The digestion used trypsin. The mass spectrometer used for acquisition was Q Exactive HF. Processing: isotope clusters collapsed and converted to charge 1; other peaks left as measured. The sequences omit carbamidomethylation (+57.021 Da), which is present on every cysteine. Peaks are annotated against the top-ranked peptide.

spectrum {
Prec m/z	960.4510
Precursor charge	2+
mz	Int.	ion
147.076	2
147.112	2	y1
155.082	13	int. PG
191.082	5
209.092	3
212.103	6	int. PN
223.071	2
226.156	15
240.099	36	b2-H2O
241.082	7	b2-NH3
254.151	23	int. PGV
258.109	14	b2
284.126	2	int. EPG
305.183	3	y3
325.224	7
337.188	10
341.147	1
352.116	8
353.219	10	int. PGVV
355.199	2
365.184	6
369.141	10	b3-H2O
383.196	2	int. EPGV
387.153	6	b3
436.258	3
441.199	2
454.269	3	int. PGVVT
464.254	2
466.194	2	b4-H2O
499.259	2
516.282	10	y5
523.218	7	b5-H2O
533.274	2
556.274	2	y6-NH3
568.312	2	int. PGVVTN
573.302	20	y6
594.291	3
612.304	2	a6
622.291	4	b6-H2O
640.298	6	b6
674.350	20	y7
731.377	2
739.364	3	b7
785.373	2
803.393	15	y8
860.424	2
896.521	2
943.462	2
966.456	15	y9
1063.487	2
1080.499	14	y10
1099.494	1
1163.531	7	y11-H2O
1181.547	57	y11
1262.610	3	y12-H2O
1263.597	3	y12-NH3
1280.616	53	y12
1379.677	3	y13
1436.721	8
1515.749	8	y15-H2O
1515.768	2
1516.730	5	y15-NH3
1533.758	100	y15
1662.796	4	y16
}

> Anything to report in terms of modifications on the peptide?
Negative.

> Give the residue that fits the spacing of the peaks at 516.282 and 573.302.
Observed difference: 57.020. Matching residue: glycine (G). Residue mass: 57.021.

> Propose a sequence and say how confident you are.
EQEPGVVTNYETGPNGTK
Estimated probability: 99%